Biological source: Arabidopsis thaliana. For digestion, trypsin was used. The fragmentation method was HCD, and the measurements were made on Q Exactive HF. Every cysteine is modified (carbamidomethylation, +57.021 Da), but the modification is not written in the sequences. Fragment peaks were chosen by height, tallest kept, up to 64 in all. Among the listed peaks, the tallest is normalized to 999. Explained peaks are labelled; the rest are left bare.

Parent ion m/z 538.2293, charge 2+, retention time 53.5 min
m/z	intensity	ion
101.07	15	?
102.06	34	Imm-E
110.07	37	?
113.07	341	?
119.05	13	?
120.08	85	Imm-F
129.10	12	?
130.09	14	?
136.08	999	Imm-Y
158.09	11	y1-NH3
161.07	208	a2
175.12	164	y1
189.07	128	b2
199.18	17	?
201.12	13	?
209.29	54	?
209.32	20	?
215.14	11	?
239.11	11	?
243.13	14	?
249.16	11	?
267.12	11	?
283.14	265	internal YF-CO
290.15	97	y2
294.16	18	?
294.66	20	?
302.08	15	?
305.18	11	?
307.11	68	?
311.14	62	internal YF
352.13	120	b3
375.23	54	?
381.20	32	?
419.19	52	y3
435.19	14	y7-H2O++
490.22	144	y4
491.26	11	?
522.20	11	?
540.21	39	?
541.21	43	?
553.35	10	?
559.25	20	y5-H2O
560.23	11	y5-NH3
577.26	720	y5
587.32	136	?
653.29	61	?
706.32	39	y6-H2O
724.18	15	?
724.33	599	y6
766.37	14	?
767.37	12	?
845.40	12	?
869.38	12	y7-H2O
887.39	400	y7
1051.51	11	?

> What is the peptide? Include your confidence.
GMYFSAEDR
Estimated probability: 0.99
Probable second peptide in the scan: ESHDAILEQPDISR [z=3] - y3 375.23, b5 540.21, y5 587.32, b6 653.29, b7 766.37